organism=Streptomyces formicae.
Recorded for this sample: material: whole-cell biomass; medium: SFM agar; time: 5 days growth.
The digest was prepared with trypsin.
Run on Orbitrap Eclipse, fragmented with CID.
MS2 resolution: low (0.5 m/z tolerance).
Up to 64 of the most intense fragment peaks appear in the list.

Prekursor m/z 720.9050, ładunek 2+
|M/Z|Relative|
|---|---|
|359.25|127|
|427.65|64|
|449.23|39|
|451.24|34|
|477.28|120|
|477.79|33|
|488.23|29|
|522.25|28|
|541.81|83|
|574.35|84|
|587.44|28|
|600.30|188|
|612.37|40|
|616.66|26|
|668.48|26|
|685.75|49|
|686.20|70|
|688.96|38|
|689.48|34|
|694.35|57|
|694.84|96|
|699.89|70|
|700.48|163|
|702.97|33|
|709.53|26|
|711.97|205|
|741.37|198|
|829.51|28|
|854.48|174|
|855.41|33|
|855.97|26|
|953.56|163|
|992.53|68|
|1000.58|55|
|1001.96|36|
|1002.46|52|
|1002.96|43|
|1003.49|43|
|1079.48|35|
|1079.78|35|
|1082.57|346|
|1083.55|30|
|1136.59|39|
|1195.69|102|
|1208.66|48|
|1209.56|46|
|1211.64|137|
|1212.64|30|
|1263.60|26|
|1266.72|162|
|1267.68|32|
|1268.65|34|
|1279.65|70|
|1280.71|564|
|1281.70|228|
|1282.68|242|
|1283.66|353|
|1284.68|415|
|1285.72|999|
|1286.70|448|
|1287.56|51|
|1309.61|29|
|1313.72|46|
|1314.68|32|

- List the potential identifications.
  (+304.21)-GSYELVELAR [firm, 99%]

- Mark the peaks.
  359.25 is y3 | 488.23 is y4 | 587.44 is y5 | 700.48 is y6 | 829.51 is y7 | 992.53 is y8 | 449.23 is b2 | 612.37 is b3 | 741.37 is b4 | 854.48 is b5 | 953.56 is b6 | 1082.57 is b7 | 1195.69 is b8 | 1266.72 is b9 | 711.97 is precursor-H2O++ | 855.41 is b5 isotope | 1083.55 is b7 isotope | 1267.68 is b9 isotope

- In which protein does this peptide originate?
  MoxR-like ATPase (KY5_6891, A0A291QJK7), residues 196 to 205.

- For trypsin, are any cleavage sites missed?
  There are none.

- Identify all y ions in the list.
  y3, y4, y5, y6, y7 and y8.

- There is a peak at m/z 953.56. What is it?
  m/z 953.56, ion b6, the first 6 residues (GSYELV), charge 1+.